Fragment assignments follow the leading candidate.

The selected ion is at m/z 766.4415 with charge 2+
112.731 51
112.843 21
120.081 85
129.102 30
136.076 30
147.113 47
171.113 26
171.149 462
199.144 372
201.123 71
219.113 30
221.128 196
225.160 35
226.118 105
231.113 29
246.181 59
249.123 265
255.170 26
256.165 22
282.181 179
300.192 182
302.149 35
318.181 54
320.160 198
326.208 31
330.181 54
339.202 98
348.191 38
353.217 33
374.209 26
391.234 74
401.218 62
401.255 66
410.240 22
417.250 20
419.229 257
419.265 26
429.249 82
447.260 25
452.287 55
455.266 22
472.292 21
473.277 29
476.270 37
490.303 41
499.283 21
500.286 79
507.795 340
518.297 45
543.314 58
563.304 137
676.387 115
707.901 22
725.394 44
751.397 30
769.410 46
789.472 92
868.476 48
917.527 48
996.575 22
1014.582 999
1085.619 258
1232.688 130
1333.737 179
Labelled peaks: 147.11 = y1 +K, 246.18 = y2 +V, 476.27 = y4 +TE, 563.30 = y5 +S, 676.39 = y6 +L, 789.47 = y7 +I, 917.53 = y8 +Q, 1014.58 = y9 +P, 507.80 = y9++, 1085.62 = y10 +A, 543.31 = y10++, 1232.69 = y11 +F, 1333.74 = y12 +T, 199.14 = b2 +VV, 300.19 = b3 +T, 447.26 = b4 +F, 518.30 = b5 +A, 129.10 = y1-H2O, 996.58 = y9-H2O, 499.28 = y9-NH3++, 707.90 = y13-H2O++, 282.18 = b3-H2O, 429.25 = b4-H2O, 500.29 = b5-H2O, 725.39 = b7-H2O, 171.15 = a2, 419.27 = a4, 490.30 = a5, 201.12 = int(VT), 219.11 = int(FA), 221.13 = int(TF-CO), 226.12 = int(PQ), 231.11 = int(TF-H2O), 249.12 = int(TF), 302.15 = int(TFA-H2O), 320.16 = int(TFA), 330.18 = int(VTF-H2O), 339.20 = int(PQI), 348.19 = int(VTF), 410.24 = int(APQI), 419.23 = int(VTFA), 452.29 = int(PQIL), 120.08 = imm F
Suggested sequence: VVTFAPQILSTEVK (prob. 99%)
Precursor mass error: +1.8 ppm
Explained intensity: 88%
Protein: Elongation factor 1-alpha (PLOB_00001276, A0ABN8Q5G7)
Residues: 277-290
Organism: Porites lobata

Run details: The specimen is from Porites lobata. Sample details: material: coral fragment; extract: host S9 post-mitochondrial protein fraction, tryptic digest. Digest: trypsin. Acquired on Q Exactive with HCD.